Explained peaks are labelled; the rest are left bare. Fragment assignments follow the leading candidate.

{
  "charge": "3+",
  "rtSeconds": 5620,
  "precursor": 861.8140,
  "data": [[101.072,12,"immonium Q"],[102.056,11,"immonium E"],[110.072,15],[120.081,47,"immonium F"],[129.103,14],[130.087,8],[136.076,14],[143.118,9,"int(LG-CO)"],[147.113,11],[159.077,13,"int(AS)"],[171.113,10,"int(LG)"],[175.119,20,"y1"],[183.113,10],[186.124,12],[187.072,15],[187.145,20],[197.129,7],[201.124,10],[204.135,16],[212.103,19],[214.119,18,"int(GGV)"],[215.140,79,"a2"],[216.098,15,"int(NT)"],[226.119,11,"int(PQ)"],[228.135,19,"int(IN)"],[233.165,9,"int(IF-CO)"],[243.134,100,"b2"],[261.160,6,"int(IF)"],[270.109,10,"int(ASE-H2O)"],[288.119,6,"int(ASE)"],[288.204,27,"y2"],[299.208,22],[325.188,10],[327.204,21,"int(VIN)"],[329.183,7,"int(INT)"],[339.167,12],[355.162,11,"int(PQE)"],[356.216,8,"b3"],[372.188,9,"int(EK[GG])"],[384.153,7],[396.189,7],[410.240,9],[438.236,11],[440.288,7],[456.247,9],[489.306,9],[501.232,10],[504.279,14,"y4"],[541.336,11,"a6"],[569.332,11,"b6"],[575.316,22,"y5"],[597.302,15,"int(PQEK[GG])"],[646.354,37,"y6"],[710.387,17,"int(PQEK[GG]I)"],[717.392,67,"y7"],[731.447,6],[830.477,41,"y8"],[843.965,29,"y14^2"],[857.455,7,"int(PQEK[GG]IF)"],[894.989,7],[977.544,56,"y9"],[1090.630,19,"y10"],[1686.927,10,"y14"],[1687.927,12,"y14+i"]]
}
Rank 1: LELGGVINTPQEK[GG]IFIAAASEIR
How sure: 99%
PTMs: a diglycine remnant of ubiquitin on K13
Monoisotopic mass: 2582.4068 Da
Bonds covered: 13 of 22
Measured neutral mass: 2582.420 Da
Stretches of unproven order: L1-E2, G4-V6, I7-T9, P10-K13, S20-E21

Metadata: Source species: Homo sapiens. Sample conditions: strain: U2OS; material: cells; treatment: MG132 (proteasome inhibitor); dose: 10 µM; time: 4 h; medium: DMEM with 10% fetal bovine serum; extract: diGly (K-ε-GG) antibody enrichment; fraction: pool P2. Proteins were cut into peptides with trypsin. For these measurements the instrument was Q Exactive and fragmentation was done by HCD.